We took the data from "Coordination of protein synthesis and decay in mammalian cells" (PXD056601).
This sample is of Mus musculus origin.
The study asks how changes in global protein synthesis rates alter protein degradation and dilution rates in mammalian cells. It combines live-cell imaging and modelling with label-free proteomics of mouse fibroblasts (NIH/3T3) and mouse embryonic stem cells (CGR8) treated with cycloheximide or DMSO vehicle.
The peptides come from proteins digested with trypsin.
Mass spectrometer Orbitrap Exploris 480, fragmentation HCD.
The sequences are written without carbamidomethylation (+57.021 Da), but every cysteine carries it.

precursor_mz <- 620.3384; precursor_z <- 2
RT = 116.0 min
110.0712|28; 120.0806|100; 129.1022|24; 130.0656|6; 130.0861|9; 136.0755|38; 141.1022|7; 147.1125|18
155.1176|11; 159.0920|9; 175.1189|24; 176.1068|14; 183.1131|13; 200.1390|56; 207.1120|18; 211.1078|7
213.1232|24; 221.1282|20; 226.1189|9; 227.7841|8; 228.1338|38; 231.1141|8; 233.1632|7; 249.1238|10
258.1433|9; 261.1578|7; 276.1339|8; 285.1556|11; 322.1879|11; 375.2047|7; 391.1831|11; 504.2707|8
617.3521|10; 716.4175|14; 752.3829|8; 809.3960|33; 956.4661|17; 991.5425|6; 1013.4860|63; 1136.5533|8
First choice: FTFQVLIDEK [very likely]
PTMs: none; Formula: C59H90N12O17; Share of listed intensity explained: 34%; Bonds covered: 6 of 9; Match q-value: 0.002; Protein: Interferon-induced, double-stranded RNA-activated protein kinase (Eif2ak2, Q03963); Organism: Mus musculus; Residues the ladder does not order: F1-T2, F3-Q4, D8-E9
Identified fragments: imm(F) at 120.0806, y1-H2O at 129.1022, a2 at 221.1282, y1 at 147.1125, y6 at 716.4175, y3 at 391.1831, y5 at 617.3521, b2 at 249.1238, y2-H2O at 258.1433, y1-NH3 at 130.0861, y4 at 504.2707, b2-H2O at 231.1141, FQV internal at 375.2047, y8 at 991.5425